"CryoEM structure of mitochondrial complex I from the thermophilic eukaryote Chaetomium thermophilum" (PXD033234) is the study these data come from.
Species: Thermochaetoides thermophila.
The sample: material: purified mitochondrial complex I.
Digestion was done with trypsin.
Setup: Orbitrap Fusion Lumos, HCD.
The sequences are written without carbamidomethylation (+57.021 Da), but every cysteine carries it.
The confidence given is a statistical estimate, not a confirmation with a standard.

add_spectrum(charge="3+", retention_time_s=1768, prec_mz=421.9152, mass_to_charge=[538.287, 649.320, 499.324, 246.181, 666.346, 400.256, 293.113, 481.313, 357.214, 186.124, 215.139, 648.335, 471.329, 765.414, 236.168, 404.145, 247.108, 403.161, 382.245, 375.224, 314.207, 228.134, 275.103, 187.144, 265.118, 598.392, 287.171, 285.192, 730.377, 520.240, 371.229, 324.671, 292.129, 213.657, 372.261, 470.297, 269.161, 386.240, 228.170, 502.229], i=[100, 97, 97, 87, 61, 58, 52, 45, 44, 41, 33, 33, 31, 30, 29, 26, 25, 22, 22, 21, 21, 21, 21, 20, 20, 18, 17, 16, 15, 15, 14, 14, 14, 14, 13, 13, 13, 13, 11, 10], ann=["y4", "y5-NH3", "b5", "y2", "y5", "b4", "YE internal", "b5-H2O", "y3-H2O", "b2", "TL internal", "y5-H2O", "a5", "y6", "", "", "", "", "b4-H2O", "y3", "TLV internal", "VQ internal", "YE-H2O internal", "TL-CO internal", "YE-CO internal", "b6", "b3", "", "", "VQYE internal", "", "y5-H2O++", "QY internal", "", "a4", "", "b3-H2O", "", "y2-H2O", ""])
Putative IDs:
* GKTLVVQYEVK [confident]
PTMs: none
Formula: C58H98N14O17
Mass error: +0.3 ppm
Bond coverage: 8 of 10
From protein: Calnexin-like protein (CTHT_0053590, G0SBH4)
Position in protein: 136-146